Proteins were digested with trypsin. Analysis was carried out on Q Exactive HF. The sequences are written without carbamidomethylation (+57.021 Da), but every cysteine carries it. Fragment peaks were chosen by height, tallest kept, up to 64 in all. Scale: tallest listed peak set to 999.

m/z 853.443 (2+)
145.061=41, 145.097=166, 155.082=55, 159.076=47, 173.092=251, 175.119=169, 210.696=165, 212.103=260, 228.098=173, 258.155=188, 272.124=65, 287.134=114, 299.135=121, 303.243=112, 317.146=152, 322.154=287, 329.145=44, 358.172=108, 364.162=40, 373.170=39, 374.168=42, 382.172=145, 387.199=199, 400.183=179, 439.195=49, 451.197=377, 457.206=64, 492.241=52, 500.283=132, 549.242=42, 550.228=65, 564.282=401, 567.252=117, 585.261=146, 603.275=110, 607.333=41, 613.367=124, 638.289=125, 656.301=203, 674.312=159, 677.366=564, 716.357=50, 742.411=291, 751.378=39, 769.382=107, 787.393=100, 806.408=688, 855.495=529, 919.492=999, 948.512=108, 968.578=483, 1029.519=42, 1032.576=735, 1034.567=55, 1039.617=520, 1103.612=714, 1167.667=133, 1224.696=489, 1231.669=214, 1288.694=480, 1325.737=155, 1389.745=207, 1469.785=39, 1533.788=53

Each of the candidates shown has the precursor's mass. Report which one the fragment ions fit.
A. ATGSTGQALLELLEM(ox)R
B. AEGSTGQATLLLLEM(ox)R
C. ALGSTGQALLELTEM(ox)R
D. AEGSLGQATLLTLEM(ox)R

Option: A; peptide: ATGSTGQALLELLEM(ox)R.

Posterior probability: 0.99
Peak identities:
| m/z | ion |
|---|---|
| 145.061 | GS internal |
| 145.097 | a(2) |
| 155.082 | b(2)-H2O |
| 159.076 | TG internal |
| 173.092 | b(2) |
| 175.119 | y(1) |
| 212.103 | b(3)-H2O |
| 258.155 | y(2)-CH4SO |
| 287.134 | TGQ internal |
| 299.135 | b(4)-H2O |
| 317.146 | b(4) |
| 322.154 | y(2) |
| 358.172 | TGQA internal |
| 374.168 | STGQ internal |
| 387.199 | y(3)-CH4SO |
| 400.183 | b(5)-H2O |
| 451.197 | y(3) |
| 457.206 | b(6)-H2O |
| 500.283 | y(4)-CH4SO |
| 564.282 | y(4) |
| 585.261 | b(7)-H2O |
| 603.275 | b(7) |
| 607.333 | y(10)-H2O++ |
| 613.367 | y(5)-CH4SO |
| 656.301 | b(8)-H2O |
| 674.312 | b(8) |
| 677.366 | y(5) |
| 742.411 | y(6)-CH4SO |
| 769.382 | b(9)-H2O |
| 787.393 | b(9) |
| 806.408 | y(6) |
| 855.495 | y(7)-CH4SO |
| 919.492 | y(7) |
| 968.578 | y(8)-CH4SO |
| 1029.519 | b(11) |
| 1032.576 | y(8) |
| 1039.617 | y(9)-CH4SO |
| 1103.612 | y(9) |
| 1167.667 | y(10)-CH4SO |
| 1224.696 | y(11)-CH4SO |
| 1231.669 | y(10) |
| 1288.694 | y(11) |
| 1325.737 | y(12)-CH4SO |
| 1389.745 | y(12) |
| 1533.788 | y(14) |